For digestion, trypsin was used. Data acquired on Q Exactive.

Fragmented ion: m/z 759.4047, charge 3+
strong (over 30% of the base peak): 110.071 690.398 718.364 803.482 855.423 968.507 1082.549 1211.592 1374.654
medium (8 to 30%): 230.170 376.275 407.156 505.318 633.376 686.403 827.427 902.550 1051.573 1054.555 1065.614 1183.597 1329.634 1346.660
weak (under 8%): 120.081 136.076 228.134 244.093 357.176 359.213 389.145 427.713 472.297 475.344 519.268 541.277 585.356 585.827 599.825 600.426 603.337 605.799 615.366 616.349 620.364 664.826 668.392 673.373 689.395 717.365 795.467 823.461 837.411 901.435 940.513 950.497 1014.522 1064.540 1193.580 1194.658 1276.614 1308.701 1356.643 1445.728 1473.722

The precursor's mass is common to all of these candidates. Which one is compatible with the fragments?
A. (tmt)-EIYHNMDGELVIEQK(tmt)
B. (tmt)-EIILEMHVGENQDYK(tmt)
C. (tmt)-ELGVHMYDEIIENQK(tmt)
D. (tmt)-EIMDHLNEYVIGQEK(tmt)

D. Ion types: b and y; matched: 4 for A, 5 for B, 3 for C and 19 for D.

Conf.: 0.99
Interpreted peaks: 376.275 y1; 505.318 y2; 633.376 y3; 690.398 y4; 803.482 y5; 902.550 y6; 1065.614 y7; 1194.658 y8; 1308.701 y9; 359.213 b1; 472.297 b2; 603.337 b3; 718.364 b4; 855.423 b5; 968.507 b6; 1082.549 b7; 1211.592 b8; 1374.654 b9; 1473.722 b10; 615.366 y3-H2O; 616.349 y3-NH3; 673.373 y4-NH3; 837.411 b5-H2O; 950.497 b6-H2O; 1064.540 b7-H2O; 1193.580 b8-H2O; 1356.643 b9-H2O; 827.427 a5; 940.513 a6; 1054.555 a7; 1183.597 a8; 1346.660 a9; 1445.728 a10; 228.134 internal-LN; 244.093 internal-NE; 357.176 internal-LNE; 389.145 internal-NEY-H2O; 407.156 internal-NEY; 110.071 imm H; 136.076 imm Y; 230.170 whole tag